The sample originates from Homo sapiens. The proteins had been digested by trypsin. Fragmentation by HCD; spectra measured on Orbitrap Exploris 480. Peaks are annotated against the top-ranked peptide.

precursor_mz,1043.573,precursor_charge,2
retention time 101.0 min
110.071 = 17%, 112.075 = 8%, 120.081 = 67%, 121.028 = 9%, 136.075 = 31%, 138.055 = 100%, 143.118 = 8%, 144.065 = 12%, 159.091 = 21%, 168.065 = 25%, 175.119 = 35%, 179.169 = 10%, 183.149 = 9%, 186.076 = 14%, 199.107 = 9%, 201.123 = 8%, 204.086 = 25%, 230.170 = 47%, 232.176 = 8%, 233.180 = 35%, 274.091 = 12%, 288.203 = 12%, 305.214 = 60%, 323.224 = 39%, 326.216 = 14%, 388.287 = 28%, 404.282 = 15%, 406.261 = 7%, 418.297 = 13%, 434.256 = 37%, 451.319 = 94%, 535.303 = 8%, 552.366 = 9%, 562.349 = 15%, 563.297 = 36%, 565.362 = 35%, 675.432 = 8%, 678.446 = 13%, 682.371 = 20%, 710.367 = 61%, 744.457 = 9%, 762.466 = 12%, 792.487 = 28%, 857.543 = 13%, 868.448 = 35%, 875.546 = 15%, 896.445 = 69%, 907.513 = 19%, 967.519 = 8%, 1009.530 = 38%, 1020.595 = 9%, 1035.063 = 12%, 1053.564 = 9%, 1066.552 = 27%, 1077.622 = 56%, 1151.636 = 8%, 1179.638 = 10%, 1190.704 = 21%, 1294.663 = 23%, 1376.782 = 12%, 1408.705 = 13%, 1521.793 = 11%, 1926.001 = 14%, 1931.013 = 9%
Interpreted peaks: 451.32 is y1; 896.45 is b4; 120.08 is imm(F); 710.37 is b3; 305.21 is whole tag; 1077.62 is y7; 1009.53 is b5; 434.26 is b1; 563.30 is b2; 565.36 is y2; 868.45 is a4; 792.49 is y4; 1066.55 is b6; 1294.66 is b8; 1190.70 is y8; 159.09 is imm(W); 682.37 is a3; 907.51 is y5; 678.45 is y3; 1408.71 is b9; 1376.78 is y9; 1035.06 is parent-NH3++; 1521.79 is b10; 1179.64 is b7; 1020.60 is y6; 1151.64 is a7; 535.30 is a2; 406.26 is a1
Assignment: [TMTpro]-EEFWLGLDNLNK[TMTpro]
Conf.: 99%
Monoisotopic mass: 2085.1392 Da
Bond coverage: 11 of 11
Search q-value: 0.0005
Protein match: Tenascin (TNC, P24821)
Taxon: Homo sapiens
Precursor neutral mass: 2085.131 Da
Order not fixed by the main ion series: none